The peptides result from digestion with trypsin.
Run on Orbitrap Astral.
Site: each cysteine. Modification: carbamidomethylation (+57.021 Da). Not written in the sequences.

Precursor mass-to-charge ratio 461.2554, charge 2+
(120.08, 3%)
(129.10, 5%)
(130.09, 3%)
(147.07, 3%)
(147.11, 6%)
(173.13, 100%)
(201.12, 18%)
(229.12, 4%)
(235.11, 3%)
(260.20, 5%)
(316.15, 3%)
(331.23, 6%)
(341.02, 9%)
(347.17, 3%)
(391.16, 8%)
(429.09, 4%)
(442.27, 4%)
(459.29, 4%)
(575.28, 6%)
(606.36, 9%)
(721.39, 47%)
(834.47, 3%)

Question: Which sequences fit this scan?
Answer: SLDFQALK
Match probability: 0.99
Lower-ranked matches: none found

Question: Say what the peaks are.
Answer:
120.08,imm(F)
129.10,y1-H2O
130.09,y1-NH3
147.11,y1
173.13,a2
201.12,b2
229.12,internal LD
260.20,y2
316.15,b3
331.23,y3
347.17,internal FQA
391.16,internal DFQ
442.27,y4-NH3
459.29,y4
606.36,y5
721.39,y6
834.47,y7

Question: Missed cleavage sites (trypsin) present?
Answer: Zero.

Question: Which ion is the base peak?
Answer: The annotation at m/z 173.13 is a2, which stands for the first 2 residues (SL), charge 1+, minus CO.